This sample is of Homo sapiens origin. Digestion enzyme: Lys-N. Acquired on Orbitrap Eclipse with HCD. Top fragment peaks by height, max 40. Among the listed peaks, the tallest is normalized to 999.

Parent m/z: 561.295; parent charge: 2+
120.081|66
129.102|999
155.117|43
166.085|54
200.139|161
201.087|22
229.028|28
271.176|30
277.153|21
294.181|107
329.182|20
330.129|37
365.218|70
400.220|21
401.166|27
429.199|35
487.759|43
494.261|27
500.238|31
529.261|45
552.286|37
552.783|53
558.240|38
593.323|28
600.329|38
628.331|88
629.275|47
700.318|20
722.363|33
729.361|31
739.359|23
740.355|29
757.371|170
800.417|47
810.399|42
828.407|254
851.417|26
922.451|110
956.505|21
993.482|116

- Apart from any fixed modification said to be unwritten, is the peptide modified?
  No reportable modification.

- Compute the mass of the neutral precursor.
  The calculation (m/z − 1.00728) × 2 returns 1120.575 Da.

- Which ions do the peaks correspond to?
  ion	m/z
y1 +F	166.085
y2 +K	294.181
y3 +A	365.218
y4 +E	494.261
y5 +V	593.323
y6 +E	722.363
y7 +E	851.417
y8 +A	922.451
y9 +A	993.482
b2 +KA	200.139
b3 +A	271.176
b4 +E	400.220
b5 +E	529.261
b6 +V	628.331
b7 +E	757.371
b8 +A	828.407
b9 +K	956.505
y2-NH3	277.153
b7-H2O	739.359
b8-H2O	810.399
a8	800.417
p-H2O²⁺	552.286
p-NH3²⁺	552.783
internal-AE	201.087
internal-EAK	329.182
internal-AEE	330.129
internal-AAEE	401.166
internal-AEEV	429.199
imm F	120.081

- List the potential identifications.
  KAAEEVEAKF, probability 99%

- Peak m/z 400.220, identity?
  The annotation at m/z 400.220 is b4, which stands for the first 4 residues (KAAE), charge 1+.

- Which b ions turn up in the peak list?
  b2, b3, b4, b5, b6, b7, b8 and b9.

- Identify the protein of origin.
  MICOS complex subunit MIC19 (CHCHD3, Q9NX63), residues 165 to 174.